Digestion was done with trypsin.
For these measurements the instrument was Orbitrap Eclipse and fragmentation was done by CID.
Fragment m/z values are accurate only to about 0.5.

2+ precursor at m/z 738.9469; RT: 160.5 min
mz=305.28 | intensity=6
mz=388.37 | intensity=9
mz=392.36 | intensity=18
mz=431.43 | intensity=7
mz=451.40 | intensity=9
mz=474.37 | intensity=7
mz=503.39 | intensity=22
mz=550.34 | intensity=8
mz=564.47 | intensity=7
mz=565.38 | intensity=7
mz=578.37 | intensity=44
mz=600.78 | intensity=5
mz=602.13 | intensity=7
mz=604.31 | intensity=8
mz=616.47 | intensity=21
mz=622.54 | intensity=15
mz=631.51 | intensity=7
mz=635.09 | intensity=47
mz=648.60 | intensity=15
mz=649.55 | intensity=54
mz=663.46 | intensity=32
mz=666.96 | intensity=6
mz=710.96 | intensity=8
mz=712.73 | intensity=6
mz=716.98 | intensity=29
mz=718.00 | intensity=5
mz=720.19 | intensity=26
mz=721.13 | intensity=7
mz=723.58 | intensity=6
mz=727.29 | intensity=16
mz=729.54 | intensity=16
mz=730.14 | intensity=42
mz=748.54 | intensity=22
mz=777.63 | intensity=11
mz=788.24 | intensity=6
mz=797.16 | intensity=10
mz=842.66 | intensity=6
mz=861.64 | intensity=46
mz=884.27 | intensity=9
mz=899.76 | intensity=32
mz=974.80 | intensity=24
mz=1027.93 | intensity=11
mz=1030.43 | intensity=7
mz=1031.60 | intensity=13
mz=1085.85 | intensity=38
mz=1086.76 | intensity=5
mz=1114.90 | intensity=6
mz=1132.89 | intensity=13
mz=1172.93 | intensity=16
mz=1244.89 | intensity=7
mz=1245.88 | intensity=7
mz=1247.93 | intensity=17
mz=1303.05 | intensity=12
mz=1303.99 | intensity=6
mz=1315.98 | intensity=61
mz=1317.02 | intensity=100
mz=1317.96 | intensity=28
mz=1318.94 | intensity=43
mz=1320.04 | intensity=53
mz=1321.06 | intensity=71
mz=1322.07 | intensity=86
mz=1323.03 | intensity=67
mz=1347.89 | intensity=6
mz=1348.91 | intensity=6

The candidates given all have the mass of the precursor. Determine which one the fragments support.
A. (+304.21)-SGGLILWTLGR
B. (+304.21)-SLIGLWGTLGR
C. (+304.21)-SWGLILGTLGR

Final answer: C, (+304.21)-SWGLILGTLGR. The counts of b and y ions that match are 6 for A, 9 for B and 16 for C.

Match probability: 99%
Annotated peaks:
* 861.64 = b5
* 578.37 = b2
* 730.14 = precursor-H2O 2+
* 1085.85 = y10
* 899.76 = y9
* 974.80 = b6
* 748.54 = b4
* 503.39 = y5
* 616.47 = y6
* 392.36 = b1
* 729.54 = y7
* 1031.60 = b7
* 1132.89 = b8
* 550.34 = a2
* 1245.88 = b9
* 1114.90 = b8-H2O
* 842.66 = y8
* 1086.76 = y10 M+1